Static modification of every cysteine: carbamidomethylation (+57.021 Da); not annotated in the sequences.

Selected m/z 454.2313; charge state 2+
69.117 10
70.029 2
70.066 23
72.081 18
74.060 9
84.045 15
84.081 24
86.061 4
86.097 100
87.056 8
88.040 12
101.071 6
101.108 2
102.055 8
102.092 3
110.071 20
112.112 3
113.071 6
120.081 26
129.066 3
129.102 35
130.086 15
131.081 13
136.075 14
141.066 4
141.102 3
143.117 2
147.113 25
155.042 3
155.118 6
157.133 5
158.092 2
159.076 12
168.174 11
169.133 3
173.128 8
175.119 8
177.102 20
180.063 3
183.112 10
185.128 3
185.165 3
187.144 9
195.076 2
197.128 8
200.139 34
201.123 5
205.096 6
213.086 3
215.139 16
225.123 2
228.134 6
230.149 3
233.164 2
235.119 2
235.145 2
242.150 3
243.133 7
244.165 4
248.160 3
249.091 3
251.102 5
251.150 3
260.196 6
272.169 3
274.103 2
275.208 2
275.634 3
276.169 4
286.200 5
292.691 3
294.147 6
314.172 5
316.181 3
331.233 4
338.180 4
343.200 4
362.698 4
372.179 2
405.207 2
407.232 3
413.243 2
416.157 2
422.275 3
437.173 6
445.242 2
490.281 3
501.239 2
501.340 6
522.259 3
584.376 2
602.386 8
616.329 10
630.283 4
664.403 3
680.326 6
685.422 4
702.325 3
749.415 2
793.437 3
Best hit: NLGTDLM[Oxidation]K
Estimated confidence: 0.99
PTMs: oxidation on M7
Molecular formula: C37H66N10O14S
Calculated mass: 906.4481 Da
Mass error: -0.0 ppm
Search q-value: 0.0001
Protein: Integrin beta (itgb1b, Q3YAA0)
Position in protein: 160-167
Species: Danio rerio
Residues whose order the peaks leave open: N1-L2, G3-T4
Peaks accounted for:
86.097	L/I immonium
129.102	y1-H2O
200.139	a2
147.113	y1
84.081	K-NH3 immonium
130.086	y1-NH3
88.040	D immonium
616.329	y6-CH4SO
74.060	T immonium
87.056	a1
294.147	y2
680.326	y6
228.134	b2
230.149	y2-CH4SO
407.232	y3
522.259	y4
101.108	K immonium
274.103	int(GTD)

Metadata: The sample under study is from Danio rerio. Experimental condition: material: whole brain homogenate. Digestion: trypsin. Measured on Q Exactive.